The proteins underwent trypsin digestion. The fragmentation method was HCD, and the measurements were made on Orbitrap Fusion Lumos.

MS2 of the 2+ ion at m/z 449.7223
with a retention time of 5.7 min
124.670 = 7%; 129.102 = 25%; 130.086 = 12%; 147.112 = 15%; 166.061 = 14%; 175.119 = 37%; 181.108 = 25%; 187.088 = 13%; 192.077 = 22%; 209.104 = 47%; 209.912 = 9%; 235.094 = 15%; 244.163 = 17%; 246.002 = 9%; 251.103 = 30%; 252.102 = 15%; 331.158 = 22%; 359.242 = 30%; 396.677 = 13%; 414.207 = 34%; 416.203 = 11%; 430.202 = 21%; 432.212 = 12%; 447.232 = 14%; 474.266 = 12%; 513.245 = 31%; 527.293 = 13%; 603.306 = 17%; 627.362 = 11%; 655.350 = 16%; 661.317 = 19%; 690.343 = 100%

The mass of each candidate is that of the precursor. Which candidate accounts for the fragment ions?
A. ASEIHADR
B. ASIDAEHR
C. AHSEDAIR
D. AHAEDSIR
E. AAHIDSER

Pick C, AHSEDAIR. Count the b and y ions that match: 2 for A, 2 for B, 7 for C, 4 for D and 2 for E.

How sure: very strong
Annotated peaks:
* 175.119 = y1
* 359.242 = y3
* 474.266 = y4
* 603.306 = y5
* 690.343 = y6
* 414.207 = y7++
* 209.104 = b2
* 181.108 = a2